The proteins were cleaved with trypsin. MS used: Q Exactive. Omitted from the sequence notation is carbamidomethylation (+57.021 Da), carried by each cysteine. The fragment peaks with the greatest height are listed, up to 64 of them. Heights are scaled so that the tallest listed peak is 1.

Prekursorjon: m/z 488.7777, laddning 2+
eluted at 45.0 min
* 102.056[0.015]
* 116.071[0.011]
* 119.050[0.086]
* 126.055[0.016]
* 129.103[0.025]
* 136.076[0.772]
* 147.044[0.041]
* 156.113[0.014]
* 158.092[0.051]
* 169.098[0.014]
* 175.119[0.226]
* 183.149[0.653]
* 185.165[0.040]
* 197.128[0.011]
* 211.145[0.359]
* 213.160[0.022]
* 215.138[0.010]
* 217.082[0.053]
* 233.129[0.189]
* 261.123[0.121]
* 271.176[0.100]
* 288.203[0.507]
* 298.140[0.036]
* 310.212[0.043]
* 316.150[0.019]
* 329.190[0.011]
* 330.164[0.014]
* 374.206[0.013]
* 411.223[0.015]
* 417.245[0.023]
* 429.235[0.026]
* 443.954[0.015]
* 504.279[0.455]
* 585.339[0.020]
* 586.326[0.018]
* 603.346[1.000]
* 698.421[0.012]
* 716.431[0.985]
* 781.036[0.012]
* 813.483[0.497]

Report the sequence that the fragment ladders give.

Precursor: m/z 488.7777; charge: 2+; neutral mass: 975.541 Da.

y series from the C-terminal end, starting value H2O + H+ (19.018):
y1 175.119: +156.101 = R
y2 288.203: +113.084 = L/I
y3 417.245: +129.042 = E
y4 504.279: +87.034 = S
y5 603.346: +99.067 = V
y6 716.431: +113.085 = L/I
y7 813.483: +97.052 = P
Interval from the last y ion to the full peptide (MH+): 163.07 = Y

b ladder as read from the N-terminus, with a proton (1.007) as the base:
b2 261.123: +260.116 = tentatively L/I + M(+15.99), or P + Y, order unknown
b3 374.206: +113.083 = L/I

The peptide assignment is YPLVSEIR, for which the calculated mass is 975.539 Da. Note that the steps do not separate L from I.

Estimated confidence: confident, 99%
Fragment assignments: 175.119 y1 +R | 288.203 y2 +I | 417.245 y3 +E | 504.279 y4 +S | 603.346 y5 +V | 716.431 y6 +L | 813.483 y7 +P | 261.123 b2 +YP | 374.206 b3 +L | 158.092 y1-NH3 | 271.176 y2-NH3 | 585.339 y5-H2O | 586.326 y5-NH3 | 698.421 y6-H2O | 233.129 a2 | 183.149 internal PL-CO | 185.165 internal LV-CO | 211.145 internal PL | 213.160 internal LV | 217.082 internal SE | 298.140 internal VSE-H2O | 310.212 internal PLV | 316.150 internal VSE | 330.164 internal SEI | 429.235 internal LVSE | 102.056 E immonium | 136.076 Y immonium